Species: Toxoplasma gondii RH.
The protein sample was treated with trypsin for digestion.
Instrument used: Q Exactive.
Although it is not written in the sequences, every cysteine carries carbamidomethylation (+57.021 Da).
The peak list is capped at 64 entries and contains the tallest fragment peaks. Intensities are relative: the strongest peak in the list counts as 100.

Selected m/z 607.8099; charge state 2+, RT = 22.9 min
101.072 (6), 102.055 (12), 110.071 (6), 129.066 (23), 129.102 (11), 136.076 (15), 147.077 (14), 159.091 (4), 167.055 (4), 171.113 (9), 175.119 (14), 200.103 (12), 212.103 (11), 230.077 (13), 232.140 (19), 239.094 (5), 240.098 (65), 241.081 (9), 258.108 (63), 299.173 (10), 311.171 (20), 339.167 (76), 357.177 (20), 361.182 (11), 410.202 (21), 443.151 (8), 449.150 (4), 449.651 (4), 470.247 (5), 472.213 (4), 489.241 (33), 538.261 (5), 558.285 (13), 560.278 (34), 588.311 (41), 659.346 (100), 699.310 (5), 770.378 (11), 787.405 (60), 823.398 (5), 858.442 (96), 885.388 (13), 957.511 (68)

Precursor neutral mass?
Mass (neutral) 1213.605 Da, computed as (m/z − 1.00728) × 2.

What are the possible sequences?
EQVAQAVQEGR [0.99]

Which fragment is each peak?
- 659.346: y6
- 858.442: y8
- 339.167: b3-H2O
- 957.511: y9
- 240.098: b2-H2O
- 258.108: b2
- 787.405: y7
- 588.311: y5
- 489.241: y4
- 410.202: b4-H2O
- 357.177: b3
- 232.140: y2
- 175.119: y1
- 200.103: internal AQ
- 102.055: a1
- 361.182: y3
- 770.378: y7-NH3
- 299.173: internal QVA
- 241.081: b2-NH3
- 171.113: internal VA
- 101.072: Imm-Q
- 538.261: b5-H2O
- 472.213: y4-NH3